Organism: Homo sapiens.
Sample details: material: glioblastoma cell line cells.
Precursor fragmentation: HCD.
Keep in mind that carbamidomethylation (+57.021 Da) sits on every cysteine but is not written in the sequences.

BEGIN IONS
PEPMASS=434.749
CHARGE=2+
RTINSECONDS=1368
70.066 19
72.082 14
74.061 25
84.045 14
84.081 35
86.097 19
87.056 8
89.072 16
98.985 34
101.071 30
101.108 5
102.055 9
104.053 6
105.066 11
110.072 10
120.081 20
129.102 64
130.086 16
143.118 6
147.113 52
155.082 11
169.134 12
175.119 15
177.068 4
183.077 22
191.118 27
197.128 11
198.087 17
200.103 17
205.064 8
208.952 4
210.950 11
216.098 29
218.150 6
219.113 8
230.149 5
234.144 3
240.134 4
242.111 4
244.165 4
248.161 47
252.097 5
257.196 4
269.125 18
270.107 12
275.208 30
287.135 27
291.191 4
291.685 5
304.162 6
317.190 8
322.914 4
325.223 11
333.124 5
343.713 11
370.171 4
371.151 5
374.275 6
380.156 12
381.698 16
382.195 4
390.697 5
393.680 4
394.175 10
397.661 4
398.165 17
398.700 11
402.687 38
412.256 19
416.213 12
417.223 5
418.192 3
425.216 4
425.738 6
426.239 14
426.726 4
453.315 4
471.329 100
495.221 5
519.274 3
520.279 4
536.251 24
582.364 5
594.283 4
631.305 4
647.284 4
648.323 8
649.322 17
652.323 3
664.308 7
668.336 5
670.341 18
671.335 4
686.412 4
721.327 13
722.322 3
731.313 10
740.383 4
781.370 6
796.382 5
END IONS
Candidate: (pyro)-QASQPVKK
Confidence: 99%
PTMs: cyclisation to pyroglutamate on the N-terminus
Chemical formula: C38H65N11O12
Intensity explained: 45%
Cleavages seen: 6 of 7
From protein: WD repeat-containing protein 41 (WDR41, Q9HAD4)
What each peak is:
ion	m/z
y1	147.11
y2	275.21
y3	374.28
y4	471.33
y6	686.41
y6++	343.71
b2	183.08
b3	270.11
b4	398.17
b5	495.22
b6	594.28
y1-H2O	129.10
y1-NH3	130.09
y2-H2O	257.20
y5-NH3	582.36
y5-NH3++	291.69
b3-H2O	252.10
b4-H2O	380.16
a1	84.05
a2	155.08
a3	242.11
a4	370.17
precursor-H2O++	425.74
precursor-NH3++	426.24
int. ASQ-H2O	269.13
int. ASQ	287.14
int. PVK	325.22
P immonium	70.07
V immonium	72.08
K-NH3 immonium	84.08
Q immonium	101.07
K immonium	101.11